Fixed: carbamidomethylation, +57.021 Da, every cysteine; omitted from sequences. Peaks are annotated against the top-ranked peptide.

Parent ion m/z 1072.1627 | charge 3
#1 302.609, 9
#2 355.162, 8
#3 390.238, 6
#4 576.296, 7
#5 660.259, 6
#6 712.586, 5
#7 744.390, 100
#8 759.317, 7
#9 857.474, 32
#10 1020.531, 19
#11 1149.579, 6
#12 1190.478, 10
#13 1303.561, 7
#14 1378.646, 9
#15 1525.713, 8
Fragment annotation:
int. PAAD: 355.162
y4: 390.238
y6: 576.296
y8: 744.390
b8: 759.317
y9: 857.474
y10: 1020.531
y11: 1149.579
b12: 1190.478
b13: 1303.561
y13: 1378.646
y14: 1525.713
Likeliest peptide: TDAEGGEVTSDQIWSIFNDEYLPAADTAAK [0.90]
Molecular formula: C140H208N34O53; Monoisotopic mass: 3213.4626 Da; Precursor mass error: +1.1 ppm; Bond coverage: 11 of 29; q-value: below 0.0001; Protein: 2-isopropylmalate synthase (leuA, A0AAJ5VDW3); Protein positions: 433-462; Measured neutral mass: 3213.466 Da

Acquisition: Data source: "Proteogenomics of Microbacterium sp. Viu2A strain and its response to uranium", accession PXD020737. The sample was prepared from Microbacterium sp. Recorded for this sample: strain: Viu2A. Digestion enzyme: trypsin. What were the spectra measured on? Q Exactive HF.